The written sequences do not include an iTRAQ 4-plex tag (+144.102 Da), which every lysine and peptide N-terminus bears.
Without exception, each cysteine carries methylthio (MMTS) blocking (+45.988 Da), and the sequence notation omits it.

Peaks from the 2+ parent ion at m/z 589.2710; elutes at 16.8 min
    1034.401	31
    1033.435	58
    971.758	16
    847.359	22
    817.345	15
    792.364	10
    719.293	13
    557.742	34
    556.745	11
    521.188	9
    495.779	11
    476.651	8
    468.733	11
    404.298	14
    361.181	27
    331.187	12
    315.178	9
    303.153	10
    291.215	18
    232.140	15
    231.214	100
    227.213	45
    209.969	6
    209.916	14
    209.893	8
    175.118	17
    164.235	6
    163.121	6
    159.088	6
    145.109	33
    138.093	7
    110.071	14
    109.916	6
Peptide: WQEGGDEGR (0.99)
Modifications: only the fixed ones | Calculated monoisotopic mass: 1176.5281 Da | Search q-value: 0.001 | Measured neutral mass: 1176.527 Da
Assignments: 145.109 -> tag ion; 175.118 -> y1; 232.140 -> y2; 331.187 -> b1; 361.181 -> y3; 719.293 -> y7; 847.359 -> y8

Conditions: The study covers Triticum aestivum and Triticum turgidum subsp. durum. Sample conditions: material: wholemeal flour (grain); extract: total extractable protein (50% 1-propanol, Tris-HCl, DTT), tryptic peptides; itraq mix: control cultivar (114, 116) and ATI-silenced line (115, 117). The protein sample was treated with trypsin for digestion. Note that the instrument was Q Exactive HF.